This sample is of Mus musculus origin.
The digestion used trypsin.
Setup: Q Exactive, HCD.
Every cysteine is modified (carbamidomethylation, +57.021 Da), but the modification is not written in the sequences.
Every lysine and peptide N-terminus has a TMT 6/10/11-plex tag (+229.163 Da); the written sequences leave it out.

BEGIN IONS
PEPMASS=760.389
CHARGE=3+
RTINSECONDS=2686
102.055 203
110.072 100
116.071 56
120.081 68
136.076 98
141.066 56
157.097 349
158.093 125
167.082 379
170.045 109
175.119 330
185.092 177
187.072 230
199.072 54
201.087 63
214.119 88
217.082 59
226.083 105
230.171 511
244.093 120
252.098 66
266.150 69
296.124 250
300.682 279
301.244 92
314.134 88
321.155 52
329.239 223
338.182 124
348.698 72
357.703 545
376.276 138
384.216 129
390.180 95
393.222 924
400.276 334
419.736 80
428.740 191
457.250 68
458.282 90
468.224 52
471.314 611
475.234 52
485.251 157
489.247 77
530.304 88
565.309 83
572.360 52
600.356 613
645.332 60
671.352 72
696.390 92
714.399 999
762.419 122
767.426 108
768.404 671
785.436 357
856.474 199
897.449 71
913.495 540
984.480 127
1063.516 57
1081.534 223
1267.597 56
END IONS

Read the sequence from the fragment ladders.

For the precursor at m/z 760.389 in charge state 3+, the neutral mass is 2278.145 Da.

From the C-terminus, the y series, with water plus one proton (19.018) as its origin:
y1 175.119: +156.101 = R
y2 338.182: +163.063 = Y
y3 485.251: +147.069 = F
y5 671.352: +186.101 = a gap consistent with S + V
y6 768.404: +97.052 = P
y7 897.449: +129.045 = E
y8 984.480: +87.031 = S
y9 1081.534: +97.054 = P
y(n) 1267.597: +186.063 = a gap consistent with W, or A + D, or E + G
Gap from the last y ion to MH+: 1011.56 = a gap (residues unknown)

Take a proton (1.007) as the start and read the b series from the N-terminus:
b1 329.239: +328.232 = V with the terminal +229.16
b2 400.276: +71.037 = A
b3 471.314: +71.038 = A
b4 600.356: +129.042 = E
b5 714.399: +114.043 = N
b6 785.436: +71.037 = A
b7 856.474: +71.038 = A
b8 913.495: +57.021 = G

Joining the ladders at b 913.495 and y 1267.597: 99.07 = V

The steps fix VAAENAAGV(186.063 Da)PSEP(186.101 Da)FYR, where a mass stands for residues that they leave open.

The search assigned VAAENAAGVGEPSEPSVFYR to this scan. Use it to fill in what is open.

The gap of 186.063 is GE, calculated 186.064.
The gap of 186.101 is SV, calculated 186.100.
Total: 2278.143 Da calculated, 2278.145 Da from the precursor.

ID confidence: high
Explained peaks: 102.055 -> imm. E, 120.081 -> imm. F, 136.076 -> imm. Y, 157.097 -> internal GV, 158.093 -> y1-NH3, 167.082 -> internal PS-H2O, 175.119 -> y1, 185.092 -> internal PS, 187.072 -> internal GE, 199.072 -> internal SE-H2O, 201.087 -> internal AE, 214.119 -> internal GVG, 217.082 -> internal SE, 226.083 -> internal EN-H2O, 230.171 -> cleaved tag, 244.093 -> internal EN, 296.124 -> internal EPS-H2O, 301.244 -> a1, 314.134 -> internal EPS, 321.155 -> y2-NH3, 329.239 -> b1, 338.182 -> y2, 400.276 -> b2, 468.224 -> y3-NH3, 471.314 -> b3, 485.251 -> y3, 572.360 -> a4, 600.356 -> b4, 671.352 -> y5, 696.390 -> b5-H2O, 714.399 -> b5, 767.426 -> b6-H2O, 768.404 -> y6, 785.436 -> b6, 856.474 -> b7, 897.449 -> y7, 913.495 -> b8, 984.480 -> y8, 1063.516 -> y9-H2O, 1081.534 -> y9, 1267.597 -> y11